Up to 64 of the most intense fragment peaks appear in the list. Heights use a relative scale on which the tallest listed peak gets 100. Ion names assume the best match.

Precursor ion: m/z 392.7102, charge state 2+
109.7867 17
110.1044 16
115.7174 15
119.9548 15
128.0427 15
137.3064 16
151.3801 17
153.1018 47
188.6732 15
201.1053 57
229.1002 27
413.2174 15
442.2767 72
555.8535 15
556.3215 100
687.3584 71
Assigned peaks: a2 201.1053 | b2 229.1002 | y4 442.2767 | y5 556.3215 | y6 687.3584
Likeliest peptide: PMNPVAR
Estimated probability: 95%
Mods: none
Chemical formula: C33H57N11O9S
Monoisotopic mass: 783.4061 Da
Precursor error: -0.4 ppm
Bond coverage: 3 of 6
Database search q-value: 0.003
From protein: V-type ATP synthase beta chain (atpB, A0A4P9C4Y7)
Position in protein: 115-121

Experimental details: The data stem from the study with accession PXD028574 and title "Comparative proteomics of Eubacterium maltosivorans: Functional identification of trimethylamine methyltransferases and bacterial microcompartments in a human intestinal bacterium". Sample from Eubacterium maltosivorans. Experimental condition: material: cells; medium: basal medium with 2.5 g/L peptone and 2.5 g/L yeast extract; treatment: carnitine; dose: 20 mM; time: late exponential phase. For digestion, trypsin was used. Instrument: Orbitrap Exploris 480 (fragmentation by HCD).